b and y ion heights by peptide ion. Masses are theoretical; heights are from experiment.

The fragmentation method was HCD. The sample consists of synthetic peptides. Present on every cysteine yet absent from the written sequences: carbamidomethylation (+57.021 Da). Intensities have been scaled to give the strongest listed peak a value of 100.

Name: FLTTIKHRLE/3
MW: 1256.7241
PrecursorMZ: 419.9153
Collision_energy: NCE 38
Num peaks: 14
148.060 6 y1
261.160 5 b2
277.656 8 y4(2+)
341.703 18 y5(2+)
398.245 10 y6(2+)
417.246 25 y3
448.769 12 y7(2+)
499.301 15 b8(2+)
554.305 100 y4
555.843 4 b9(2+)
682.399 70 y5
795.484 27 y6
896.531 13 y7
997.594 3 b8

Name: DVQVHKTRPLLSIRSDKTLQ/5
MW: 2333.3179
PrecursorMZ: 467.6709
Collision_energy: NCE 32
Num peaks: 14
147.076 84 y1
215.103 19 b2
260.160 13 y2
343.161 6 b3
524.293 19 y9(2+)
543.321 23 y14(3+)
586.019 52 y15(3+)
616.015 19 b16(3+)
631.706 100 y16(3+)
637.377 23 y11(2+)
644.380 10 b11(2+)
658.713 13 b17(3+)
664.729 26 y17(3+)
685.904 16 y12(2+)

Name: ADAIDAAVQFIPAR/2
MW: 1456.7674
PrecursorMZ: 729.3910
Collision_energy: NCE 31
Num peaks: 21
175.119 11 y1
187.071 15 b2
246.156 3 y2
258.108 87 b3
343.209 100 y3
371.193 29 b4
456.293 20 y4
486.219 8 b5
557.257 10 b6
603.361 24 y5
628.294 12 b7
727.362 7 b8
731.420 48 y6
830.488 44 y7
855.421 2 b9
901.525 45 y8
972.562 30 y9
1002.489 4 b10
1087.589 72 y10
1200.674 6 y11
1271.711 2 y12

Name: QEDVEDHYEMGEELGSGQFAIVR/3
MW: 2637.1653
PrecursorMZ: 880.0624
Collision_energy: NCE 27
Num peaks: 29
175.119 9 y1
258.108 6 b2
274.187 9 y2
373.135 2 b3
387.271 8 y3
458.309 9 y4
524.301 9 y10(2+)
573.223 3 b9(2+)
605.377 16 y5
667.254 2 b11(2+)
731.775 11 b12(2+)
733.436 11 y6
790.457 31 y7
796.296 30 b13(2+)
852.838 7 b14(2+)
853.332 7 b7
877.489 33 y8
881.349 2 b15(2+)
934.510 100 y9
1016.396 2 b8
1047.595 25 y10
1083.992 6 y19(2+)
1133.526 2 y20(2+)
1145.438 6 b9
1176.637 12 y11
1191.039 6 y21(2+)
1276.479 5 b10
1333.500 2 b11
1362.701 6 y13

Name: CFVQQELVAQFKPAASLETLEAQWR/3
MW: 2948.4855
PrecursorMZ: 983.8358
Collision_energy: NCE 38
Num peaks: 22
175.119 26 y1
308.106 100 b2
345.172 4 y5(2+)
361.198 6 y2
407.175 50 b3
489.257 8 y3
535.233 6 b4
560.294 42 y4
652.336 10 y11(2+)
689.337 16 y5
792.334 3 b6
802.421 14 y6
903.468 28 y7
905.419 6 b7
1032.511 20 y8
1145.595 8 y9
1232.627 17 y10
1303.664 12 y11
1374.701 10 y12
1471.754 96 y13
1599.849 9 y14
1746.917 6 y15

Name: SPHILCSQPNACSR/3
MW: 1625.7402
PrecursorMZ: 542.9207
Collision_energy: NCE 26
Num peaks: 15
262.151 2 y2
322.151 2 b3
352.661 54 y6(2+)
354.679 8 b6(2+)
398.195 5 b7(2+)
422.182 6 y3
435.235 5 b4
462.224 7 b8(2+)
493.219 10 y4
548.319 10 b5
607.262 11 y5
704.314 100 y6
708.350 13 b6
795.382 6 b7
923.440 12 b8

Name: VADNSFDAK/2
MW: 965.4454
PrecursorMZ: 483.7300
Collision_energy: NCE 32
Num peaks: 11
147.113 12 y1
171.113 61 b2
218.150 48 y2
286.140 9 b3
333.177 27 y3
400.183 1 b4
480.245 17 y4
567.277 23 y5
681.320 36 y6
796.347 100 y7
867.384 89 y8

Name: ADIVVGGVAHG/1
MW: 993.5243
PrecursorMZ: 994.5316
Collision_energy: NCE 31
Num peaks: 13
213.098 100 y2
284.135 69 y3
300.155 56 b3
383.204 15 y4
399.224 55 b4
440.225 29 y5
497.247 72 y6
498.292 16 b5
596.315 46 y7
612.335 41 b7
695.383 16 y8
808.468 21 y9
919.500 17 b10

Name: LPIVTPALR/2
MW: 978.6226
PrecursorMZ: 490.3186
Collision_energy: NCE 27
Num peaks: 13
175.119 2 y1
211.144 31 b2
279.174 1 y5(2+)
324.228 9 b3
385.250 1 y7(2+)
423.297 5 b4
433.777 100 y8(2+)
456.293 18 y4
524.344 2 b5
557.341 33 y5
656.409 57 y6
769.493 40 y7
866.546 10 y8